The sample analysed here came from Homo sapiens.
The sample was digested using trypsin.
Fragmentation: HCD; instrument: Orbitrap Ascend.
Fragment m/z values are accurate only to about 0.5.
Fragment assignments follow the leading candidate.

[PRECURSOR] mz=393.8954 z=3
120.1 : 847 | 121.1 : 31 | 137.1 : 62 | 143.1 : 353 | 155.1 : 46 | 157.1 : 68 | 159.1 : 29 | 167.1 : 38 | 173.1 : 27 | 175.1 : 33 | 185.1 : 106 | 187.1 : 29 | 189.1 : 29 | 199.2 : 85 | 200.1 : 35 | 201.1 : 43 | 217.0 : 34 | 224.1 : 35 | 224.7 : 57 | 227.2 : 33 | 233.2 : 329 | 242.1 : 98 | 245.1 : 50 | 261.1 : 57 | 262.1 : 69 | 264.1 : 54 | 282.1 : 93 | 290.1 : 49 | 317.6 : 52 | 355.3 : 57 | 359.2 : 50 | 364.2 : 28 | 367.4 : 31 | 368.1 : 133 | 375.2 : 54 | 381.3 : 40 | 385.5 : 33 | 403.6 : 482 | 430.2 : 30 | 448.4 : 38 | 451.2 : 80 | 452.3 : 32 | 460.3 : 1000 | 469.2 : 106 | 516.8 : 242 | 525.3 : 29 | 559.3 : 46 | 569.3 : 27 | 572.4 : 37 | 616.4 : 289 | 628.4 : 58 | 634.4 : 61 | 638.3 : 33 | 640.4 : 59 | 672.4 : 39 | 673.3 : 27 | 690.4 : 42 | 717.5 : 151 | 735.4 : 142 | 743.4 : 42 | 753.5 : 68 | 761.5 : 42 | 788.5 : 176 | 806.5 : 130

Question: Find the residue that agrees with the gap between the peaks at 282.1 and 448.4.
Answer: Taking the difference yields 166.3, in agreement with arginine (R) with a heavy SILAC label, residue mass 166.1.

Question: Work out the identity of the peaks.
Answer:
120.1 imm F
185.1 y(1)
233.2 a(2)
261.1 b(2)
282.1 y(2)
317.6 y(5)^2
368.1 y(6)^2
403.6 y(7)^2
448.4 y(3)
451.2 y(8)-H2O^2
460.3 y(8)^2
516.8 y(9)^2
559.3 y(4)-H2O
616.4 y(5)-H2O
634.4 y(5)
735.4 y(6)
788.5 y(7)-H2O
806.5 y(7)

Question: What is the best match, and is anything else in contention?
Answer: FLIATGER(+10.01)PR(+10.01) - confident

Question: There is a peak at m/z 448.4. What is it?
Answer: The ion at m/z 448.4 is y(3), corresponding to the last 3 residues (RPR), charge 1+.